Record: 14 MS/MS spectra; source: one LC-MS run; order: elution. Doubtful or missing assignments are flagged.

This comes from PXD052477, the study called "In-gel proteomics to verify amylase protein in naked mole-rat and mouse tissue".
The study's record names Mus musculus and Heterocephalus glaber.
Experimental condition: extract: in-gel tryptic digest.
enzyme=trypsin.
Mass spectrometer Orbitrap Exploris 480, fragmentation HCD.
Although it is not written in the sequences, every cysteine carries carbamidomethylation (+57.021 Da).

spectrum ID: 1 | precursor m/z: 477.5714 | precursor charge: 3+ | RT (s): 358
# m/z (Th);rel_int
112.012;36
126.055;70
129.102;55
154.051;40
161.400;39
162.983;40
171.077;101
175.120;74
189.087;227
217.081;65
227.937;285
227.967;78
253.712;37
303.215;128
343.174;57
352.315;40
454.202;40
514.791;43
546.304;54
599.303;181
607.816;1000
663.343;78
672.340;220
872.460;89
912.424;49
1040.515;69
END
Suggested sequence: SEGERPTQNEKR (very strong)
PTMs: none | Precursor mass error: +1.0 ppm | Share of listed intensity explained: 69% | Cleavages seen: 7 of 11 | Order not shown by the fragments: G3-E4, P6-Q8, N9-E10
Fragment annotation: {"y1": 175.120, "y2": 303.215, "y4": 546.304, "y7": 872.460, "y8^2+": 514.791, "y10^2+": 607.816, "y11^2+": 672.340, "b2": 217.081, "y10-NH3^2+": 599.303, "y11-H2O^2+": 663.343, "a2": 189.087, "int. GER": 343.174}

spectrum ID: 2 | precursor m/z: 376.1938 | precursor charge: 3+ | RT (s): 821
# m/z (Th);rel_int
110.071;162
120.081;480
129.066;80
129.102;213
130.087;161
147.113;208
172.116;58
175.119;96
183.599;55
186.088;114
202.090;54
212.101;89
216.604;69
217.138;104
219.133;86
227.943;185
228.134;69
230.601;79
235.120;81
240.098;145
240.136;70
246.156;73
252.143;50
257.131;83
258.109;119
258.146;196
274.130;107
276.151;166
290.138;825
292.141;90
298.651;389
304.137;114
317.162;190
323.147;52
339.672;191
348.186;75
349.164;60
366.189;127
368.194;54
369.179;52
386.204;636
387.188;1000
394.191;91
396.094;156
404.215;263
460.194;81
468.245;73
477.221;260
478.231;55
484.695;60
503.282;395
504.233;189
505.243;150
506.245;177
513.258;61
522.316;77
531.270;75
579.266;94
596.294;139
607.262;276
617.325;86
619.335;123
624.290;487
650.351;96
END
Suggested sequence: GPHGQFVQEK (very strong)
PTMs: none | Precursor mass error: +2.5 ppm | Share of listed intensity explained: 59% | Cleavages seen: 6 of 9 | Order not shown by the fragments: G1-H3, Q8-E9
Fragment annotation: {"y1": 147.113, "y3": 404.215, "y4": 503.282, "y4^2+": 252.143, "y5": 650.351, "b3": 292.141, "b4": 349.164, "b5": 477.221, "b6": 624.290, "y1-H2O": 129.102, "y1-NH3": 130.087, "y2-H2O": 258.146, "y3-H2O": 386.204, "y3-NH3": 387.188, "y5-NH3^2+": 317.162, "y8-NH3^2+": 478.231, "b3-H2O": 274.130, "b5-NH3": 460.194, "b5-NH3^2+": 230.601, "b6-NH3": 607.262, "b6-NH3^2+": 304.137, "a6": 596.294, "int. GQ": 186.088, "int. VQ": 228.134, "int. PH": 235.120, "int. QE-H2O": 240.098, "int. QE": 258.109, "int. HGQ": 323.147, "imm(H)": 110.071, "imm(F)": 120.081}

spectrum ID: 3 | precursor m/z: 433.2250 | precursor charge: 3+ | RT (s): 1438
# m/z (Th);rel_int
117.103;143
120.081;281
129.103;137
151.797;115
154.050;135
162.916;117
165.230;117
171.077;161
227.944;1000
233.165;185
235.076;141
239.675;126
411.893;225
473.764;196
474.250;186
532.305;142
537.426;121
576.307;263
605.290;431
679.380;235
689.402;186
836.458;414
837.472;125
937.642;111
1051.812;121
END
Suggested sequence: SM(+15.99)VQFIGRESK (strong)
PTMs: oxidation on M2 | Precursor mass error: +2.7 ppm | Share of listed intensity explained: 43% | Cleavages seen: 4 of 10 | Order not shown by the fragments: S1-M2, V3-Q4, G7-K11
Fragment annotation: {"y5": 576.307, "y6": 689.402, "y7": 836.458, "y9^2+": 532.305, "b2": 235.076, "y1-H2O": 129.103, "y8-H2O^2+": 473.764, "y8-NH3^2+": 474.250, "b2-CH4SO": 171.077, "precursor-CH4SO^3+": 411.893, "imm(F)": 120.081}

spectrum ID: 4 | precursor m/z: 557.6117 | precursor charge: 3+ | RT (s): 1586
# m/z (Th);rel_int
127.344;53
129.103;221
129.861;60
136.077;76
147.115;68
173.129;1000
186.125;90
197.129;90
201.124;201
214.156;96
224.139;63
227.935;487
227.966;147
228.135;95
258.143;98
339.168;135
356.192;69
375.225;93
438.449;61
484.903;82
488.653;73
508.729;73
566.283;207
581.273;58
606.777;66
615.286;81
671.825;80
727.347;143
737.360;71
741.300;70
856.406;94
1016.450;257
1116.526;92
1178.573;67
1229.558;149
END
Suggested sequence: TVQLNVCSHEQVEK (very strong)
PTMs: only the fixed ones | Precursor mass error: +2.3 ppm | Share of listed intensity explained: 57% | Cleavages seen: 7 of 13 | Order not shown by the fragments: T1-V2, N5-V6, S8-Q11, V12-E13
Fragment annotation: {"y1": 147.115, "y3": 375.225, "y7": 856.406, "y8": 1016.450, "y8^2+": 508.729, "y10": 1229.558, "y10^2+": 615.286, "y11^2+": 671.825, "b2": 201.124, "y1-H2O": 129.103, "y2-H2O": 258.143, "y10-NH3^2+": 606.777, "y12-NH3^2+": 727.347, "a2": 173.129, "int. VQ": 228.135, "int. QLN": 356.192}

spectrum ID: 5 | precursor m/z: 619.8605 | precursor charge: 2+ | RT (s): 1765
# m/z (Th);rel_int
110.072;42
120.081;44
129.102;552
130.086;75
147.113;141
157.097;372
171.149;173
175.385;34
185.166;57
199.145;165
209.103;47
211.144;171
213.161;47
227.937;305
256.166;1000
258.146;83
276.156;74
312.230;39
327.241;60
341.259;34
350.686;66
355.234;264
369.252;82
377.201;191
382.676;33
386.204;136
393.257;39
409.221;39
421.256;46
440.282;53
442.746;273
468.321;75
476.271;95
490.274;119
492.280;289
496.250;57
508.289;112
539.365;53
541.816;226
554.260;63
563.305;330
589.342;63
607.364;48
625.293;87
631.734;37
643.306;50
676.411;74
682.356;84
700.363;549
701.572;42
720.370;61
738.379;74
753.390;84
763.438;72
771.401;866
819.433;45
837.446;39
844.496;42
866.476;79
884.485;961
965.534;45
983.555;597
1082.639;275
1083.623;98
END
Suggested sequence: GVVVLAHSVTEK (very strong)
PTMs: none | Precursor mass error: +2.8 ppm | Share of listed intensity explained: 78% | Cleavages seen: 10 of 11 | Order not shown by the fragments: G1-V2
Fragment annotation: {"y1": 147.113, "y2": 276.156, "y3": 377.201, "y4": 476.271, "y5": 563.305, "y6": 700.363, "y6^2+": 350.686, "y7": 771.401, "y7^2+": 386.204, "y8": 884.485, "y8^2+": 442.746, "y9": 983.555, "y9^2+": 492.280, "y10^2+": 541.816, "b2": 157.097, "b3": 256.166, "b4": 355.234, "b5": 468.321, "b7": 676.411, "y1-NH3": 130.086, "y2-H2O": 258.146, "y6-H2O": 682.356, "y7-H2O": 753.390, "y8-H2O": 866.476, "a2": 129.102, "a4": 327.241, "int. VV-CO": 171.149, "int. VL-CO": 185.166, "int. VV": 199.145, "int. AH": 209.103, "int. VL": 213.161, "int. VVL": 312.230, "int. LAHS": 409.221, "int. VLAH": 421.256, "imm(H)": 110.072}

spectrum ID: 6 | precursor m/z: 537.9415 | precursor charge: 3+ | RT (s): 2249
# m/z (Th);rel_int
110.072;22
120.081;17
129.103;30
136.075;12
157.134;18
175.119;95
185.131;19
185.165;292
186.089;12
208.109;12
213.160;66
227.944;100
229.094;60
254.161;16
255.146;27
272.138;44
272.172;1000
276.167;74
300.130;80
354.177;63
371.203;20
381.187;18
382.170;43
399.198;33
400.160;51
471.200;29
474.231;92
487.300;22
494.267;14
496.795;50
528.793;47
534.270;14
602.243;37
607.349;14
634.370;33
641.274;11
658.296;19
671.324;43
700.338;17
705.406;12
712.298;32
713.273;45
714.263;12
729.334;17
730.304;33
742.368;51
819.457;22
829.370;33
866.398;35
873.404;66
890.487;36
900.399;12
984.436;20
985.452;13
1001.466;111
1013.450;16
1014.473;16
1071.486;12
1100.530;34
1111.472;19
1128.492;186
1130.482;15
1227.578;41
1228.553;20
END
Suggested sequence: IVGGNAVQMAHFDPR (very strong)
PTMs: none | Precursor mass error: +2.4 ppm | Share of listed intensity explained: 60% | Cleavages seen: 9 of 14 | Order not shown by the fragments: I1-V2, G3-A6, F12-D13
Fragment annotation: {"y1": 175.119, "y2": 272.172, "y4": 534.270, "y5": 671.324, "y6": 742.368, "y7": 873.404, "y8": 1001.466, "y9": 1100.530, "y13^2+": 700.338, "b2": 213.160, "y2-H2O": 254.161, "y2-NH3": 255.146, "y8-NH3": 984.436, "b6-H2O": 494.267, "a2": 185.165, "int. NA": 186.089, "int. GGN": 229.094, "int. GGNA": 300.130, "int. HFD": 400.160, "int. AHFD": 471.200, "imm(H)": 110.072, "imm(F)": 120.081}
Likely co-fragmented peptide: LAANAFLAQR (2+), giving b2 185.131, y4 487.300, y5 634.370, y6 705.406, y8 890.487

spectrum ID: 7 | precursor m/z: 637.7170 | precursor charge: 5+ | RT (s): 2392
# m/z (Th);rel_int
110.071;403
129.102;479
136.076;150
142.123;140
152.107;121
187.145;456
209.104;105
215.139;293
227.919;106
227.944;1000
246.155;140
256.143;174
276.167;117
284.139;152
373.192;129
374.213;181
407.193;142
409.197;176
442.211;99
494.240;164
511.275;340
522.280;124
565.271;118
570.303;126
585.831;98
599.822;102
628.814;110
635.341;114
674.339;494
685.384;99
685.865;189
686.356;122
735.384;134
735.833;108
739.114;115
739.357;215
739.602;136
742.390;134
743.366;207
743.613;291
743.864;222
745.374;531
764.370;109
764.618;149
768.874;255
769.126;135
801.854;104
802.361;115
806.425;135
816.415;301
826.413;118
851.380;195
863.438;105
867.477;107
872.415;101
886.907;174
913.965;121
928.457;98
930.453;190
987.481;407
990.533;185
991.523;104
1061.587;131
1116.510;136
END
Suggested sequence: LTGVEAHALGLVNHAVDQNEEGNAAYHQAR (strong)
PTMs: none | Precursor mass error: +1.3 ppm | Share of listed intensity explained: 45% | Cleavages seen: 14 of 29 | Order not shown by the fragments: L1-T2, G3-H7, A8-H14, D17-E20, A29-R30
Fragment annotation: {"y2": 246.155, "y3": 374.213, "y4": 511.275, "y4^2+": 256.143, "y5": 674.339, "y6": 745.374, "y6^2+": 373.192, "y7": 816.415, "y8": 930.453, "y9": 987.481, "y9^2+": 494.240, "y10": 1116.510, "y14^2+": 801.854, "y15^2+": 851.380, "y16^2+": 886.907, "y23^3+": 826.413, "b2": 215.139, "b15^2+": 742.390, "y13-NH3^2+": 735.833, "a2": 187.145, "int. AH": 209.104, "imm(H)": 110.071, "imm(Y)": 136.076, "y14^2+ 13C": 802.361}

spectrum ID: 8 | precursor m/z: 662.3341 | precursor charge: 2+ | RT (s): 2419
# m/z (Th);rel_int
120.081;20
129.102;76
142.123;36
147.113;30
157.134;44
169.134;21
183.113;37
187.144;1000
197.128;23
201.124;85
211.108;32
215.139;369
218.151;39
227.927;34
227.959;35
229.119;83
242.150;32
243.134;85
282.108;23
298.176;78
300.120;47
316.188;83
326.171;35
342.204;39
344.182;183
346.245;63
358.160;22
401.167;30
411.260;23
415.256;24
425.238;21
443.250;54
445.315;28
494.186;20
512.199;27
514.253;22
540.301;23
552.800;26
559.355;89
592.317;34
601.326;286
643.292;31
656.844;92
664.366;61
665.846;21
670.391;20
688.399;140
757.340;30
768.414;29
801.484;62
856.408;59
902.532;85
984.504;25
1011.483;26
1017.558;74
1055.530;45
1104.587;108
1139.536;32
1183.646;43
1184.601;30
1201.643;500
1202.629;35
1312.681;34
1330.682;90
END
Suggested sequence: ALGASMEPFVSSK (moderate)
Fragment annotation: {"y1": 147.113, "y6": 664.366, "y9": 1011.483, "y11": 1139.536, "b3": 242.150, "y1-H2O": 129.102, "a2": 157.134, "imm(F)": 120.081}
Likely co-fragmented peptide: TITLEVEPSDTIENVKAK (3+), giving b2 215.139, y2 218.151, b3 316.188, y3 346.245, y4 445.315, y5 559.355, y6 688.399, y7 801.484, y8 902.532, y9 1017.558, y10 1104.587, y11 1201.643, y12 1330.682

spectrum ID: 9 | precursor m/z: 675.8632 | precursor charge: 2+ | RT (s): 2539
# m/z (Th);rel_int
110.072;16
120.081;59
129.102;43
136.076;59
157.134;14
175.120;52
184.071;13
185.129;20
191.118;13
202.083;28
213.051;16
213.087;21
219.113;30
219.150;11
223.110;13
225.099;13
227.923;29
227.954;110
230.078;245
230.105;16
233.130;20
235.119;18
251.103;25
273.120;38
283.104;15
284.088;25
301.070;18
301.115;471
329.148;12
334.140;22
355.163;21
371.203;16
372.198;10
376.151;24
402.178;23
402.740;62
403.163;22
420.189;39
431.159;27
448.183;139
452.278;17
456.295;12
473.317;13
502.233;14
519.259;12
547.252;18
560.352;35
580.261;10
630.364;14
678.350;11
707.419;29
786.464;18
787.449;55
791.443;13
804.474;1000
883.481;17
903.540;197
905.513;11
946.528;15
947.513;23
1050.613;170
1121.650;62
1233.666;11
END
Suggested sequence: NDAFVPFSLGKR (moderate); else NDAFVPFSIGKR (very weak)
Fragment annotation for the first candidate: {"y1": 175.120, "y4": 473.317, "y5": 560.352, "y6": 707.419, "y7": 804.474, "y7^2+": 402.740, "y8": 903.540, "y8^2+": 452.278, "y9": 1050.613, "y10": 1121.650, "b2": 230.078, "b3": 301.115, "b4": 448.183, "b5": 547.252, "y4-NH3": 456.295, "y7-H2O": 786.464, "y7-NH3": 787.449, "b2-NH3": 213.051, "b3-H2O": 283.104, "b3-NH3": 284.088, "b4-NH3": 431.159, "a2": 202.083, "a3": 273.120, "a4": 420.189, "a5": 519.259, "int. AF-CO": 191.118, "int. AF": 219.113, "int. DAF": 334.140, "int. PFSLGK": 630.364, "imm(F)": 120.081}

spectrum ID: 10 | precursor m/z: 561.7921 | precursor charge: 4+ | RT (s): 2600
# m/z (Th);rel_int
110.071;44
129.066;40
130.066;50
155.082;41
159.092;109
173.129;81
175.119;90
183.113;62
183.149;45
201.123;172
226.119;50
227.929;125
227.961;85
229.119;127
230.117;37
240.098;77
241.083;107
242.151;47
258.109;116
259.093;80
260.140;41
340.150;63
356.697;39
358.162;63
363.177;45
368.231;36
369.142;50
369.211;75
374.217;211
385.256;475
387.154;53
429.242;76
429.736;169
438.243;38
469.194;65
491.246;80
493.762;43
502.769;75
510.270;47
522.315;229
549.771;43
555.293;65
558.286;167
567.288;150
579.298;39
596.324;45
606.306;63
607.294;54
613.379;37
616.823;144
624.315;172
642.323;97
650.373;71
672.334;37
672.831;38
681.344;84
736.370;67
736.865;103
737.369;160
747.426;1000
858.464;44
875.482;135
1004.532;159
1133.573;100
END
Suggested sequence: WTGPLSLQEVEEQPQHPLR (very strong)
PTMs: none | Precursor mass error: +2.6 ppm | Share of listed intensity explained: 85% | Cleavages seen: 12 of 18 | Order not shown by the fragments: W1-L5, L7-Q8, P17-L18
Fragment annotation: {"y1": 175.119, "y3": 385.256, "y4": 522.315, "y5": 650.373, "y6": 747.426, "y6^2+": 374.217, "y7": 875.482, "y7^2+": 438.243, "y8": 1004.532, "y8^2+": 502.769, "y9": 1133.573, "y9^2+": 567.288, "y10^2+": 616.823, "y11^2+": 681.344, "b5": 555.293, "b6": 642.323, "y3-NH3": 368.231, "y7-NH3": 858.464, "y7-NH3^2+": 429.736, "y8-H2O^2+": 493.762, "y9-H2O^2+": 558.286, "y11-H2O^2+": 672.334, "y11-NH3^2+": 672.831, "y12-H2O^2+": 736.370, "y12-NH3^2+": 736.865, "b6-H2O": 624.315, "a2": 260.140, "int. GP": 155.082, "int. LS-CO": 173.129, "int. LS-H2O": 183.113, "int. LS": 201.123, "int. QP": 226.119, "int. EV": 229.119, "int. QE-H2O": 240.098, "int. EE-H2O": 241.083, "int. LQ": 242.151, "int. QE": 258.109, "int. EE": 259.093, "int. EVE-H2O": 340.150, "int. EVE": 358.162, "int. PQH": 363.177, "int. EEQ-H2O": 369.142, "int. TGPL": 369.211, "int. EEQ": 387.154, "imm(H)": 110.071, "imm(W)": 159.092, "y12-NH3^2+ 13C": 737.369}

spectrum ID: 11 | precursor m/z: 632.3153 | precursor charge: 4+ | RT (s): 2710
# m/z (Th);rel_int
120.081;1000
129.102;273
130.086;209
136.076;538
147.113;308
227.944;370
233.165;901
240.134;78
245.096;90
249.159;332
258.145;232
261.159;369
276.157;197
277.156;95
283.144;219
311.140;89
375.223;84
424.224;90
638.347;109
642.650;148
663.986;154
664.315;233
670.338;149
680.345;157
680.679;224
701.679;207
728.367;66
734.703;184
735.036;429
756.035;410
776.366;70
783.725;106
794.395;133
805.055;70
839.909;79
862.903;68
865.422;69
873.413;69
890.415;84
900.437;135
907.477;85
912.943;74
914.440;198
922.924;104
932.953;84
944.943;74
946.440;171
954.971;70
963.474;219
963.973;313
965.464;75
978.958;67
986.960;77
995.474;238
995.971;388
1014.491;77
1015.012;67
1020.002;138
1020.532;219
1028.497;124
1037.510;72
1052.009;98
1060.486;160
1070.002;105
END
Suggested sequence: LFYLTFATDDRREGM(+15.99)TAFVEK (strong)
PTMs: oxidation on M15 | Precursor mass error: +2.4 ppm | Share of listed intensity explained: 62% | Cleavages seen: 9 of 20 | Order not shown by the fragments: F6-D10, R11-F18
Fragment annotation: {"y1": 147.113, "y2": 276.157, "y3": 375.223, "y11^2+": 670.338, "y16^2+": 944.943, "y17^2+": 995.474, "y17^3+": 663.986, "y18^2+": 1052.009, "y18^3+": 701.679, "y19^3+": 756.035, "y20^3+": 805.055, "b2": 261.159, "b3": 424.224, "b5": 638.347, "y1-H2O": 129.102, "y1-NH3": 130.086, "y2-H2O": 258.145, "y9-CH4SO": 963.474, "y13-H2O^2+": 776.366, "y15-NH3^2+": 862.903, "y16-CH4SO^2+": 912.943, "y17-NH3^2+": 986.960, "a2": 233.165, "int. YL-CO": 249.159, "int. YL": 277.156, "int. FY-CO": 283.144, "int. FY": 311.140, "imm(F)": 120.081, "imm(Y)": 136.076, "y17^3+ 13C": 664.315, "y17^2+ 13C": 995.971}

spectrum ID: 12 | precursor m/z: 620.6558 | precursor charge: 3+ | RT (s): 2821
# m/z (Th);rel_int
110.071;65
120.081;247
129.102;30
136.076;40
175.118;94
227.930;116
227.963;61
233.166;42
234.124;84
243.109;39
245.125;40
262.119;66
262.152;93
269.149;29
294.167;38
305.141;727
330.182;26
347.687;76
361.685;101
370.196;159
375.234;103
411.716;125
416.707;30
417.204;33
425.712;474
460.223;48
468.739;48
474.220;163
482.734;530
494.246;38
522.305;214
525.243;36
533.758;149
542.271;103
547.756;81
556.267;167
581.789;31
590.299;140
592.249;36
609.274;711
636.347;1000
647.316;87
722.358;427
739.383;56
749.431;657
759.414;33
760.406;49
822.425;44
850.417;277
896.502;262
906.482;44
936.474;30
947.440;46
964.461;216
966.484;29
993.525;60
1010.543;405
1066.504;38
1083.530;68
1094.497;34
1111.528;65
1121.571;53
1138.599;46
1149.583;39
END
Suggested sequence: HREADIQNFINFISR (very strong)
PTMs: none | Precursor mass error: +0.9 ppm | Share of listed intensity explained: 81% | Cleavages seen: 12 of 14 | Order not shown by the fragments: H1-R2, E3-A4
Fragment annotation: {"y1": 175.118, "y2": 262.152, "y3": 375.234, "y4": 522.305, "y5": 636.347, "y6": 749.431, "y7": 896.502, "y8": 1010.543, "y9": 1138.599, "b2": 294.167, "b4": 494.246, "b5": 609.274, "b5^2+": 305.141, "b6": 722.358, "b6^2+": 361.685, "b7": 850.417, "b7^2+": 425.712, "b8": 964.461, "b8^2+": 482.734, "b9": 1111.528, "b9^2+": 556.267, "y2-NH3": 245.125, "y9-NH3": 1121.571, "b5-NH3": 592.249, "b7-H2O^2+": 416.707, "b8-NH3": 947.440, "b8-NH3^2+": 474.220, "b9-NH3": 1094.497, "b9-NH3^2+": 547.756, "a7": 822.425, "a9": 1083.530, "int. NF-CO": 234.124, "int. QN": 243.109, "int. NF": 262.119, "imm(H)": 110.071, "imm(F)": 120.081}

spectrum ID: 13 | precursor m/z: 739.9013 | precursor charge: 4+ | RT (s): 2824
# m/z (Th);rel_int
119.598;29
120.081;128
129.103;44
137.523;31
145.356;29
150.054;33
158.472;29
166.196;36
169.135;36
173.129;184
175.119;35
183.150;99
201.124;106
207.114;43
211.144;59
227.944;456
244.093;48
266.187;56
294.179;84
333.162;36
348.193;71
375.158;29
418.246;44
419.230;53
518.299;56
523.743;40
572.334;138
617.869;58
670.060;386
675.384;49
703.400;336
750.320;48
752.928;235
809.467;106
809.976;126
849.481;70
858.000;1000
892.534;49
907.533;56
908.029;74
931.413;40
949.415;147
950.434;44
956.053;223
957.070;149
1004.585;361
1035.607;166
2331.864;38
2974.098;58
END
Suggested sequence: SIFASAENEPPVPLVGNWRPPQPLKGR (very strong)
PTMs: none | Precursor mass error: +1.4 ppm | Share of listed intensity explained: 73% | Cleavages seen: 13 of 26 | Order not shown by the fragments: S1-I2, S5-E9, G16-N17, W18-R19, P20-G26
Fragment annotation: {"y1": 175.119, "y8": 892.534, "y10^2+": 617.869, "y12^2+": 703.400, "y13^2+": 752.928, "y14^2+": 809.467, "y15^2+": 858.000, "y15^3+": 572.334, "y16^2+": 907.533, "y17^2+": 956.053, "y18^2+": 1004.585, "y18^3+": 670.060, "b2": 201.124, "b3": 348.193, "b4": 419.230, "b9": 949.415, "y15-NH3^2+": 849.481, "b9-H2O": 931.413, "a2": 173.129, "int. PL-CO": 183.150, "int. PL": 211.144, "int. EN": 244.093, "int. PPV": 294.179, "imm(F)": 120.081, "y14^2+ 13C": 809.976, "y16^2+ 13C": 908.029}

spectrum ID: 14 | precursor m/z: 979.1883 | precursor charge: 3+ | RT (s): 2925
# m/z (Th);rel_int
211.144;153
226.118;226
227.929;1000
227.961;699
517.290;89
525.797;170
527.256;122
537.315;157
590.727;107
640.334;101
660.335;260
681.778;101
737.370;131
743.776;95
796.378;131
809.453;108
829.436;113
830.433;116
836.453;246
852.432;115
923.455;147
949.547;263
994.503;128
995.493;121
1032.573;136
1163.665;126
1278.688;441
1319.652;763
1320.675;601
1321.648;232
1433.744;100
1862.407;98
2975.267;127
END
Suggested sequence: LPVPDSQVITIDPQLPVEAAAEDYARK (strong)
PTMs: none | Precursor mass error: +3.1 ppm | Share of listed intensity explained: 47% | Cleavages seen: 11 of 26 | Order not shown by the fragments: L1-P2, V3-Q7, T10-I11, P13-L15, P16-E18, A21-D23, Y24-K27
Fragment annotation: {"y4": 537.315, "y7": 852.432, "y8": 923.455, "y9": 994.503, "y12": 1319.652, "y12^2+": 660.335, "y15^2+": 829.436, "b2": 211.144, "b7": 737.370, "b8": 836.453, "b9": 949.547, "b11": 1163.665, "b12": 1278.688, "b10-H2O": 1032.573, "int. PQ": 226.118, "int. PDSQVI": 640.334}